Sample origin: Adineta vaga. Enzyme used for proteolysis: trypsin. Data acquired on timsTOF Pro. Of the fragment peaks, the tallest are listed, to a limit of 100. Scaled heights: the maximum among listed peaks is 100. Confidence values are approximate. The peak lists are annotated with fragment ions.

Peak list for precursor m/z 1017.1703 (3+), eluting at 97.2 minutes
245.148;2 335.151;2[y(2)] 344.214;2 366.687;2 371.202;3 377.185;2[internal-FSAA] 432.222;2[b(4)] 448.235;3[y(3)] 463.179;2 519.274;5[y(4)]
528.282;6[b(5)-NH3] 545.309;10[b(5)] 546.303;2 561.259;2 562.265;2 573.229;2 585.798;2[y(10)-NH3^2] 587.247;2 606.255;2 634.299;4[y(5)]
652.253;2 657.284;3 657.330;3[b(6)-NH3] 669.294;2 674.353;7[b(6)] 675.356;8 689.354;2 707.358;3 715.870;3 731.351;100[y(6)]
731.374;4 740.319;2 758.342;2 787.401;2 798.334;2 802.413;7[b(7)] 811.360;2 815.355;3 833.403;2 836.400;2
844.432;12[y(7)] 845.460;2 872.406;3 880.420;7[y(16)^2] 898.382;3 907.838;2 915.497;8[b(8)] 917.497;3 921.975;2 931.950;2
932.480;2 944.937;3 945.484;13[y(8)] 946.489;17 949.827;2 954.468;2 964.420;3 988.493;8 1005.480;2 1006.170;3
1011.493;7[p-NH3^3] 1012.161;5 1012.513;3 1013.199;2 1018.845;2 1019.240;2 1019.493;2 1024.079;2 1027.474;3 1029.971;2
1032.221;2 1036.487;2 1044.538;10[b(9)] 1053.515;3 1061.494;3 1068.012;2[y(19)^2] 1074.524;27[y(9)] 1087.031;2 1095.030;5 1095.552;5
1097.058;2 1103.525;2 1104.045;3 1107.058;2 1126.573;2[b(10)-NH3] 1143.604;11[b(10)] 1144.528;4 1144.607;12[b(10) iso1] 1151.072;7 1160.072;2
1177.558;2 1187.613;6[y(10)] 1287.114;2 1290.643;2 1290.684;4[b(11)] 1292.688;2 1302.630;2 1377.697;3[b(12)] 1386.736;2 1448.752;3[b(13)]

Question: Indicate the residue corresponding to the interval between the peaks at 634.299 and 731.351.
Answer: The gap amounts to 97.052; the matching residue is proline (P) at residue mass 97.053.

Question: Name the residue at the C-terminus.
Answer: R (arginine).

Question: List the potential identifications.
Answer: GIFNLEQLEVFSAADNNLETIPDALC(+57.02)R (high, 99%)

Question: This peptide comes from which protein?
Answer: Protein-serine/threonine phosphatase (EDS130_LOCUS5323, A0A813TCS7, Adineta ricciae), residues 313 to 339; it is shared, with other genes numbering 5.